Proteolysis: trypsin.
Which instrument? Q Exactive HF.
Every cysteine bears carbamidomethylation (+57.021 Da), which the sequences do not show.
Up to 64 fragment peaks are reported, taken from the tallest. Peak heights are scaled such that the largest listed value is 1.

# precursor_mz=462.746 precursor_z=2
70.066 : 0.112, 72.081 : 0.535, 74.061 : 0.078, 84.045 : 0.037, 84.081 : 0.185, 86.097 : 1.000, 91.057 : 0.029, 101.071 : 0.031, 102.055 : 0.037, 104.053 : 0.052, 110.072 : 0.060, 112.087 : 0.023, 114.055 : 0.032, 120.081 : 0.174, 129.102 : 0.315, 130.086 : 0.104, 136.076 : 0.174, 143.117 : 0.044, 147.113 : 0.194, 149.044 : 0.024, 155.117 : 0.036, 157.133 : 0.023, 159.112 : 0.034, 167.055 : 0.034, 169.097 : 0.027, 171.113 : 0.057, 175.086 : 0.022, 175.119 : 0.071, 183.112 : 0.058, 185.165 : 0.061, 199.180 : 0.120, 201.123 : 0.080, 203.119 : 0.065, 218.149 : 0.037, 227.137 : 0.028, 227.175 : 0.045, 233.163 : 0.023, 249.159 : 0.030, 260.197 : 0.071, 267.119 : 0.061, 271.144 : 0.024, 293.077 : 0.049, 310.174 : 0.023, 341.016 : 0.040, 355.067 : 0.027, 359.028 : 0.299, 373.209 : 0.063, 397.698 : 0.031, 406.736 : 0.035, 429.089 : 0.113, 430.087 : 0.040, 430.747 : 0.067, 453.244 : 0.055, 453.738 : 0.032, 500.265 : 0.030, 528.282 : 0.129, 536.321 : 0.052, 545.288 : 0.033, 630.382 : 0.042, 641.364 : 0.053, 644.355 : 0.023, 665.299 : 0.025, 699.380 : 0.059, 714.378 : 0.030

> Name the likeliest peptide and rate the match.
1) M(ox)FLQELK (confidence 95%)

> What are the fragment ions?
Imm-E-H2O 84.045
Imm-K-NH3 84.081
Imm-L/I 86.097
Imm-Q 101.071
Imm-E 102.055
Imm-M 104.053
Imm-F 120.081
y1-H2O 129.102
y1-NH3 130.086
y1 147.113
y2 260.197
a2 267.119
precursor-CH4SO++ 430.747
precursor-H2O++ 453.738
y4-NH3 500.265
y5 630.382
b5 665.299
b6-CH4SO 714.378